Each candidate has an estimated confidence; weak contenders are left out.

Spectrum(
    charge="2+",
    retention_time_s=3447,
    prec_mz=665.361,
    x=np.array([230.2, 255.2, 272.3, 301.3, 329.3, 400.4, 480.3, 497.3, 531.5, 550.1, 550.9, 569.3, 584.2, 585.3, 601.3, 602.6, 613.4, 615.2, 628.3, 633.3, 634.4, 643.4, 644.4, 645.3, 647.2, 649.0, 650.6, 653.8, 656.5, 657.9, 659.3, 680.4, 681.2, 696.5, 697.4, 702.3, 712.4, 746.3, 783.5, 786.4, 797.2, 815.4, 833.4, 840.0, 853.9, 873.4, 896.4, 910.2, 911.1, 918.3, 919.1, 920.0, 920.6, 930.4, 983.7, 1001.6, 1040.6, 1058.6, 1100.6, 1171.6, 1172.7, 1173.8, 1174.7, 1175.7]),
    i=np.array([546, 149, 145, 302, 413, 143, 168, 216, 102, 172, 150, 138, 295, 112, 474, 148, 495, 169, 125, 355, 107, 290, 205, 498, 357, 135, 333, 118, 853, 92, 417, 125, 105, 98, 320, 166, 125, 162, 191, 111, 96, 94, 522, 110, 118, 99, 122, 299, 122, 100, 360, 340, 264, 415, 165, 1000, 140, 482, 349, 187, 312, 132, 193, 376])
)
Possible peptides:
#1 (+229.16)-VAGSGTMPQPR	near certain
Calculated mass: 1328.7074 Da
Intensity explained: 38%
Species: Paratrimastix pyriformis
Fragment assignments: 272.3 is y2 +PR; 497.3 is y4 +PQ; 628.3 is y5 +M; 786.4 is y7 +GT; 873.4 is y8 +S; 930.4 is y9 +G; 1001.6 is y10 +A; 329.3 is b1 +(+229.16)-V; 601.3 is b5; 702.3 is b6 +T; 833.4 is b7 +M; 1058.6 is b9 +PQ; 255.2 is y2-NH3; 480.3 is y4-NH3; 712.4 is y6-NH3; 815.4 is b7-H2O; 1040.6 is b9-H2O; 301.3 is a1; 400.4 is b2 or y3; 656.5 is prec-H2O^2+

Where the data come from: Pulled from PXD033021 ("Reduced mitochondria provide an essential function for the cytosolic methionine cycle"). Material from Paratrimastix pyriformis was analysed. Enzyme used for proteolysis: trypsin. MS2 spectra: CID, acquired on Orbitrap Fusion. Fragment masses are of low resolution, good to about 0.5 m/z.